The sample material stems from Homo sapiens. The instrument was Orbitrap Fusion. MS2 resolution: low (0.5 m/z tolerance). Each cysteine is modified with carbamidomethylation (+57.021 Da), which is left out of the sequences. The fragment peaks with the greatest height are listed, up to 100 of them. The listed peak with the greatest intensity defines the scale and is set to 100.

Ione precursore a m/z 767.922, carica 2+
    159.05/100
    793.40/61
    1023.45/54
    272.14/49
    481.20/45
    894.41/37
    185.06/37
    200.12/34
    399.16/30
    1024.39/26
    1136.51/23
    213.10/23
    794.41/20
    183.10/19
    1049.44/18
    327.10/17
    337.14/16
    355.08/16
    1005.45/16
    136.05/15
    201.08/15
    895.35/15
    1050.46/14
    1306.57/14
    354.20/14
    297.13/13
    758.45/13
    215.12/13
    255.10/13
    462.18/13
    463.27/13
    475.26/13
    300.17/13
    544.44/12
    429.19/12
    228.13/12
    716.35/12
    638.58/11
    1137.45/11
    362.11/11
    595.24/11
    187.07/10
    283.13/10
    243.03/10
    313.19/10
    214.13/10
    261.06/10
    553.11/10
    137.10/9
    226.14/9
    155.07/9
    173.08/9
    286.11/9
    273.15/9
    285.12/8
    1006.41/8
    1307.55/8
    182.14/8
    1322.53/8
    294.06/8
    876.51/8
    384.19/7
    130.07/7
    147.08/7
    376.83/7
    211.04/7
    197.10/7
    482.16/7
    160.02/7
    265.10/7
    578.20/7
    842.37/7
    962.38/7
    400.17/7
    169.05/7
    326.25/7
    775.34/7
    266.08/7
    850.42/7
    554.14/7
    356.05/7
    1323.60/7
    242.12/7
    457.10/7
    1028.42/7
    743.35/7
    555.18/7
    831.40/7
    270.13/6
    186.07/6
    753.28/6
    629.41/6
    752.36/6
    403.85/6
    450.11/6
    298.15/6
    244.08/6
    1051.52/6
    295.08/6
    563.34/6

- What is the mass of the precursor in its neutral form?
  1533.829 Da, which is the difference m/z − 1.00728 multiplied by 2.

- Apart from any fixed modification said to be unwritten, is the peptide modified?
  Yes. Modification entry: a heavy SILAC label on K13.

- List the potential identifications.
  1. LVWIETPTNPTQK(+8) (99%)

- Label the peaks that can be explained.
  155.07  y1 +K(+8)
283.13  y2 +Q
384.19  y3 +T
481.20  y4 +P
595.24  y5 +N
793.40  y7 +PT
894.41  y8 +T
1023.45  y9 +E
1136.51  y10 +I
1322.53  y11 +W
213.10  b2 +LV
399.16  b3 +W
265.10  y2-H2O
578.20  y5-NH3
775.34  y7-H2O
1005.45  y9-H2O
185.06  a2
159.05  immonium W
400.17  b3 iso1
482.16  y4 iso1
794.41  y7 iso1
895.35  y8 iso1
1024.39  y9 iso1
1137.45  y10 iso1
1323.60  y11 iso1

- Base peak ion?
  Identity of m/z 159.05: immonium W - the immonium ion of tryptophan.

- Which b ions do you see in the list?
  b2 and b3.